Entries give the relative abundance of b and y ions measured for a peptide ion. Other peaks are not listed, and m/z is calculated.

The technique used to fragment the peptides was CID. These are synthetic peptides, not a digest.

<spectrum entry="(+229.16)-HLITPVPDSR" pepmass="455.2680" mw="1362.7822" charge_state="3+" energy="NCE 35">
<masses>175.119 237.619 240.660 262.151 287.153 297.202 335.680 347.726 367.229 377.178 386.203 396.252 442.745 445.787 474.231 480.313 494.313 499.287 551.827 573.299 593.397 595.343 670.352 694.445 771.400 890.566</masses>
<heights>0.104 0.073 0.052 0.490 0.031 0.302 0.750 0.750 0.156 0.208 0.823 0.115 0.333 1.000 0.844 0.292 0.073 0.052 0.510 0.135 0.594 0.167 0.896 0.552 0.208 0.031</heights>
<ann>"y1" "y4++" "b2++" "y2" "y5++" "b3++" "y6++" "b4++" "b1" "y3" "y7++" "b5++" "y8++" "b6++" "y4" "b2" "b7++" "y9++" "b8++" "y5" "b3" "b9++" "y6" "b4" "y7" "b6"</ann>
</spectrum>

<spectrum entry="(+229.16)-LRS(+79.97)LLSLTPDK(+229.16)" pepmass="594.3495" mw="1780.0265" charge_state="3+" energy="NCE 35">
<masses>250.181 294.681 333.681 343.254 345.205 376.276 390.223 445.263 446.765 490.281 491.303 546.823 558.347 588.355 597.346 645.873 666.354 689.403 703.386 719.897 779.438 802.487 889.519 892.522 1002.603 1092.638 1115.687</masses>
<heights>0.030 0.140 0.100 0.040 0.070 1.000 0.060 0.020 0.800 0.210 0.450 0.220 0.160 0.620 0.010 0.050 0.020 0.450 0.110 0.020 0.020 0.210 0.250 0.050 0.040 0.010 0.010</heights>
<ann>"b2++" "y3++" "b3++" "b1" "y4++" "y1" "b4++" "y6++" "b5++" "b6++" "y2" "b7++" "y8++" "y3" "b8++" "b9++" "b3" "y4" "b10++" "y10++" "b4" "y5" "y6" "b5" "y7" "b7" "y8"</ann>
</spectrum>

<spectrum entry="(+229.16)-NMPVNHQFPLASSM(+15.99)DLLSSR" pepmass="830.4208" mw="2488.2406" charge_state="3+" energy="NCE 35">
<masses>344.213 349.183 462.267 462.726 475.254 506.242 525.771 541.761 572.306 575.351 598.303 599.305 646.829 647.832 671.375 690.378 704.374 720.364 739.892 783.408 784.393 785.418 837.413 852.922 909.944 922.477 924.445 957.956 959.478 1011.478 1014.498 1050.535 1071.040 1073.525 1082.515 1114.556 1158.072 1195.599 1197.604 1292.651 1294.656 1439.720</masses>
<heights>0.056 0.019 0.296 0.019 0.093 0.037 0.926 0.019 0.074 0.130 0.074 1.000 0.111 0.111 0.148 0.093 0.185 0.093 0.296 0.074 0.130 0.389 0.037 0.130 0.056 0.204 0.130 0.167 0.093 0.222 0.074 0.093 0.130 0.074 0.148 0.019 0.148 0.056 0.093 0.611 0.111 0.167</heights>
<ann>"b1" "y3" "y4" "y8++" "b2" "y9++" "b7++" "y10++" "b3" "y5" "y11++" "b8++" "y12++" "b9++" "b4" "y6" "b10++" "y13++" "b11++" "b12++" "y14++" "b5" "y7" "y15++" "y16++" "b6" "y8" "b15++" "y17++" "y9" "b16++" "b7" "b17++" "y19++" "y10" "b18++" "b19++" "y11" "b8" "y12" "b9" "y13"</ann>
</spectrum>

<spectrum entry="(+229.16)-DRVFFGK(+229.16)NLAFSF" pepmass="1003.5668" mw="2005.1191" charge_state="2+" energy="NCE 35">
<masses>345.197 400.187 471.224 501.298 528.308 556.819 584.308 600.367 630.353 654.895 698.351 711.917 747.435 768.459 803.977 831.472 877.511 894.503 921.027 951.525 1055.609 1112.630 1259.699 1308.783 1406.767 1505.835 1535.910 1606.947 1661.937</masses>
<heights>0.060 0.040 0.010 0.040 0.010 0.040 0.030 0.030 0.010 0.120 0.020 0.510 0.030 0.400 0.880 1.000 0.970 0.140 0.900 0.090 0.080 0.240 0.080 0.040 0.050 0.060 0.020 0.020 0.080</heights>
<ann>"b1" "y3" "y4" "b2" "y7++" "y8++" "y5" "b3" "y9++" "b7++" "y6" "b8++" "b4" "b9++" "b10++" "y12++" "b11++" "b5" "b12++" "b6" "y7" "y8" "y9" "b7" "y10" "y11" "b9" "b10" "y12"</ann>
</spectrum>

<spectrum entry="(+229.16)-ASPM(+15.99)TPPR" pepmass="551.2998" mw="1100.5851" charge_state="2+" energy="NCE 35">
<masses>175.119 272.172 301.207 309.157 357.684 369.224 388.239 401.200 470.272 485.292 617.308 632.328 714.360 733.375 801.392 830.428 927.481</masses>
<heights>0.205 0.096 0.356 0.151 0.055 0.753 0.548 0.027 0.247 0.205 0.014 0.233 0.425 1.000 0.274 0.014 0.192</heights>
<ann>"y1" "y2" "b1" "y5++" "y6++" "y3" "b2" "y7++" "y4" "b3" "y5" "b4" "y6" "b5" "y7" "b6" "b7"</ann>
</spectrum>

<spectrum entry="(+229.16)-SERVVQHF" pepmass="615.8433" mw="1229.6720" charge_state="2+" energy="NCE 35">
<masses>303.145 317.202 400.745 431.204 446.245 457.746 464.774 530.272 533.304 602.346 629.341 701.414 785.442 800.483 914.484 928.541</masses>
<heights>0.080 0.010 0.030 0.020 0.060 0.010 0.170 0.030 1.000 0.030 0.010 0.020 0.060 0.080 0.020 0.180</heights>
<ann>"y2" "b1" "b5++" "y3" "b2" "y7++" "b6++" "y4" "b7++" "b3" "y5" "b4" "y6" "b5" "y7" "b6"</ann>
</spectrum>

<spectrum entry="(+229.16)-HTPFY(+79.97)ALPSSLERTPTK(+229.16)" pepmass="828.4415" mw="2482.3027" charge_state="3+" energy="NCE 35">
<masses>367.229 376.276 416.266 468.277 477.323 478.217 480.787 513.736 537.329 565.330 570.278 574.376 580.845 624.361 662.320 672.888 675.424 705.836 712.398 729.430 762.378 764.948 831.525 886.463 904.950 955.428 959.997 960.568 1004.001 1008.524 1026.465 1054.524 1059.048 1073.652 1139.549 1160.684 1236.602 1247.716 1344.768 1652.792</masses>
<heights>0.140 0.180 0.080 0.220 0.030 0.050 0.050 0.060 0.020 0.020 0.040 0.230 0.080 0.040 0.020 0.290 0.140 0.030 0.040 0.100 0.030 0.140 0.020 0.050 0.040 0.040 0.210 0.060 0.020 1.000 0.040 0.040 0.340 0.020 0.180 0.030 0.010 0.020 0.100 0.020</heights>
<ann>"b1" "y1" "y5++" "b2" "y2" "b5++" "y6++" "b6++" "y7++" "b3" "b7++" "y3" "y8++" "y9++" "b9++" "y10++" "y4" "b10++" "b4" "y11++" "b11++" "y12++" "y5" "y13++" "b13++" "b5" "y14++" "y6" "b15++" "y15++" "b6" "b16++" "y16++" "y7" "b7" "y8" "b8" "y9" "y10" "b12"</ann>
</spectrum>

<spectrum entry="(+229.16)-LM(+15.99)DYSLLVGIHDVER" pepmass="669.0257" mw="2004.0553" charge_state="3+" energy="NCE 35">
<masses>304.162 328.162 343.254 403.230 413.214 462.749 490.290 518.257 519.291 575.833 605.317 655.316 700.880 744.410 758.394 768.400 801.924 825.421 831.911 851.458 855.412 915.979 924.490 968.496 1037.574 1081.580 1150.658 1180.649 1237.690 1350.754</masses>
<heights>0.025 0.175 0.125 0.125 0.200 0.325 0.175 0.300 0.275 0.125 0.300 0.775 0.250 0.225 0.450 0.325 0.175 1.000 0.175 0.100 0.200 0.225 1.000 0.575 0.125 0.250 0.025 0.200 0.100 0.025</heights>
<ann>"y2" "y5++" "b1" "y3" "y7++" "y8++" "b2" "y4" "y9++" "y10++" "b3" "y5" "y12++" "b11++" "y13++" "y6" "b12++" "y7" "y14++" "b13++" "b5" "b14++" "y8" "b6" "y9" "b7" "y10" "b8" "y11" "b10"</ann>
</spectrum>

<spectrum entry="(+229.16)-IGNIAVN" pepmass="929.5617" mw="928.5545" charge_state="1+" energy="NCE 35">
<masses>343.254 400.276 416.250 514.319 530.293 587.315 627.403 698.440 797.508</masses>
<heights>0.060 0.070 0.090 0.300 0.070 0.220 0.520 0.900 1.000</heights>
<ann>"b1" "b2" "y4" "b3" "y5" "y6" "b4" "b5" "b6"</ann>
</spectrum>

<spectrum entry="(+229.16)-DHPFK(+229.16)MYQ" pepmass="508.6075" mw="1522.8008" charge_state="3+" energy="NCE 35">
<masses>147.076 241.632 290.158 310.140 345.197 363.692 399.723 441.180 473.257 482.256 521.783 542.321 579.309 590.313 607.841 689.373 798.438 945.507 1042.559</masses>
<heights>0.020 0.030 0.020 0.100 0.190 0.050 0.020 0.040 0.020 1.000 0.510 0.340 0.010 0.030 0.360 0.390 0.130 0.020 0.020</heights>
<ann>"y1" "b2++" "b3++" "y2" "b1" "b4++" "y4++" "y3" "y5++" "b2" "y6++" "b5++" "b3" "y7++" "b6++" "b7++" "y4" "y5" "y6"</ann>
</spectrum>

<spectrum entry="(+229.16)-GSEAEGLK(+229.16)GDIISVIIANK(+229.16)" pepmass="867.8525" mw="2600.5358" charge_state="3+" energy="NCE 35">
<masses>287.192 374.224 376.276 443.800 487.316 490.319 503.266 561.356 574.303 600.400 615.858 644.369 657.913 674.440 686.424 701.883 703.346 758.425 760.367 787.524 814.967 858.483 873.452 886.592 908.017 921.595 950.106 964.559 973.624 1014.627 1021.101 1050.146 1056.620 1086.708 1113.641 1114.667 1158.183 1199.792 1230.709 1314.819 1371.841 1402.758 1515.842</masses>
<heights>0.010 0.021 0.177 0.010 0.010 0.135 0.062 0.188 0.042 0.021 0.083 0.052 0.031 0.240 0.031 1.000 0.198 0.312 0.052 0.250 0.229 0.094 0.031 0.062 0.292 0.031 0.156 0.479 0.177 0.073 0.281 0.083 0.146 0.083 0.073 0.073 0.021 0.156 0.021 0.010 0.021 0.021 0.010</heights>
<ann>"b1" "b2" "y1" "y6++" "y7++" "y2" "b3" "y3" "b4" "y9++" "b8++" "b9++" "y10++" "y4" "y11++" "b10++" "b5" "b11++" "b6" "y5" "b12++" "b13++" "b7" "y6" "b14++" "y13++" "y14++" "b15++" "y7" "y15++" "b16++" "y16++" "b17++" "y8" "b18++" "y17++" "y18++" "y9" "b8" "y10" "y11" "b10" "b11"</ann>
</spectrum>